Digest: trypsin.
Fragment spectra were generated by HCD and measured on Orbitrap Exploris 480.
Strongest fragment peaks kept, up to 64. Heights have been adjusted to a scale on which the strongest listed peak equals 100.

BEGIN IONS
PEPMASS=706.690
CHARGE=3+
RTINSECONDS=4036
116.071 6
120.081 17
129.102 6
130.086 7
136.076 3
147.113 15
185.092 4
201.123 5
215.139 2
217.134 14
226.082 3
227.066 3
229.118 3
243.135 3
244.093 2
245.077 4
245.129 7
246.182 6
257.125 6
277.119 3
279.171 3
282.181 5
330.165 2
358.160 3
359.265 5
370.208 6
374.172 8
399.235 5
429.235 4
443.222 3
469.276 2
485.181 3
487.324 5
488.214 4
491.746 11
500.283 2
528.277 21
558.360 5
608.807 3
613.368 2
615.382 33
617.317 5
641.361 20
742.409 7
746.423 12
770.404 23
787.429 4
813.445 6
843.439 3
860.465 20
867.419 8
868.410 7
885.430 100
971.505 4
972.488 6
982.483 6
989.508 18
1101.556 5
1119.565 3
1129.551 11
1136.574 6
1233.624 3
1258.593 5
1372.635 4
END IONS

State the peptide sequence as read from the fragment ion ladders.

The precursor has m/z 706.690 and charge 3+, which gives a neutral mass of 2117.048 Da.

y series, C-terminal end first, starting from the mass of water plus a proton (19.018):
y1 147.113: +128.095 = K
y2 246.182: +99.069 = V
y3 359.265: +113.083 = L/I
y4 487.324: +128.059 = Q
y5 558.360: +71.036 = A
y6 615.382: +57.022 = G
y7 746.423: +131.041 = M
y8 860.465: +114.042 = N
y9 989.508: +129.043 = E
y10 1136.574: +147.066 = F
y11 1233.624: +97.050 = P
The whole peptide (MH+) lies 884.43 above the last y ion, matching residues left unassigned

Take a proton (1.007) as the start and read the b series from the N-terminus:
b 399.235: +398.228 = residues left unassigned
b 528.277: +129.042 = E
b 641.361: +113.084 = L/I
b 770.404: +129.043 = E
b 885.430: +115.026 = D
b 982.483: +97.053 = P
b 1129.551: +147.068 = F
b 1258.593: +129.042 = E
b 1372.635: +114.042 = N

Together the steps give <gap 398.228>ELEDPFENMGAQLVK, with each open stretch written as its mass. Read L as L or I.

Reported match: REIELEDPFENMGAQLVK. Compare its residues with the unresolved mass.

- REI: calculated 398.228, observed 398.228
Total: 2117.046 Da calculated, 2117.048 Da from the precursor.

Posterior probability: 0.99
Peak identities:
120.081  Imm-F
129.102  y1-18
130.086  y1-17
147.113  y1
215.139  internal EI-28
217.134  internal PF-28
226.082  internal EN-18
227.066  internal ED-18
243.135  internal EI
244.093  internal EN
245.077  internal ED
245.129  internal PF
246.182  y2
257.125  internal GAQ
277.119  internal FE
358.160  internal LED
359.265  y3
370.208  internal GAQL
374.172  internal PFE
399.235  b3
443.222  b7^2+
487.324  y4
488.214  internal PFEN
491.746  b8^2+
500.283  a4
528.277  b4
558.360  y5
608.807  y11-17^2+
613.368  a5
615.382  y6
617.317  y11^2+
641.361  b5
742.409  a6
746.423  y7
770.404  b6
843.439  y8-17
860.465  y8
867.419  b7-18
868.410  b7-17
885.430  b7
971.505  y9-18
972.488  y9-17
982.483  b8
989.508  y9
1101.556  a9
1129.551  b9
1136.574  y10
1233.624  y11
1258.593  b10
1372.635  b11